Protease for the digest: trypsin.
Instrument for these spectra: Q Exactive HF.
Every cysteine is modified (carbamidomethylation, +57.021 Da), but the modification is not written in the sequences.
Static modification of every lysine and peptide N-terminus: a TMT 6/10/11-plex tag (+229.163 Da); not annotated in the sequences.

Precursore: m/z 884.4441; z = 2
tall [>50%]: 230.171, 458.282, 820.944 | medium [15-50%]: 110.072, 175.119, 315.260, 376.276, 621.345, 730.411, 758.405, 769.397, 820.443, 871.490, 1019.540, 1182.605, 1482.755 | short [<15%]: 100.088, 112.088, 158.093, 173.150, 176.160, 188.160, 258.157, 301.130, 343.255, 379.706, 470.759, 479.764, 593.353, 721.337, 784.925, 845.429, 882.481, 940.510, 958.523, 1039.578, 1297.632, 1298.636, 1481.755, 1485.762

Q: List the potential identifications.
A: LDYHISVQNM[Oxidation]M[Oxidation]R [firm, 99%]

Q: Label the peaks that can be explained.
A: y1 +R at 175.119 | b1 +L at 343.255 | b2 +D at 458.282 | b3 +Y at 621.345 | b4 +H at 758.405 | b5 +I at 871.490 | b6 +S at 958.523 | b6++ at 479.764 | y1-NH3 at 158.093 | y2-CH4SO at 258.157 | b6-H2O at 940.510 | b6-H2O++ at 470.759 | b7-H2O at 1039.578 | a1 at 315.260 | a3 at 593.353 | a4 at 730.411 | internal YH at 301.130 | H immonium at 110.072 | R-NH3 immonium at 112.088 | intact tag at 230.171

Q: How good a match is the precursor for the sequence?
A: Theory gives m/z 884.4396; the error is then +5.1 ppm.